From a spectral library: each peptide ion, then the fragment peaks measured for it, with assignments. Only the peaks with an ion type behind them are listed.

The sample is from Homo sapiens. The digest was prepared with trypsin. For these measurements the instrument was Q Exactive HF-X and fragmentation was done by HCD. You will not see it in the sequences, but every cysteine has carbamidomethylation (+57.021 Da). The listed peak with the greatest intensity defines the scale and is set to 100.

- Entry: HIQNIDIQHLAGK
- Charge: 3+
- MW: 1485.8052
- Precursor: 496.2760
Peak m/z            relative abundance  Annotation
962.51              20.8                b8
881.47              17.1                y8
721.36              55.9                b6
653.38              15.3                y6
636.34              24.0                y6-NH3
525.31              36.4                y5
493.25              66.8                b4
388.26              15.4                y4
383.73              13.3                y7²⁺
379.21              24.1                b3
361.20              21.5                b3-H2O
275.17              27.8                y3
263.16              16.3                y5²⁺
251.15              58.9                b2
223.15              65.7                a2
204.13              34.2                y2
147.11              25.2                y1
130.09              17.6                y1-NH3
129.10              53.2                y1-H2O
110.07              100.0               imm(H)
101.07              15.1                imm(Q)
Estimated probability: 99%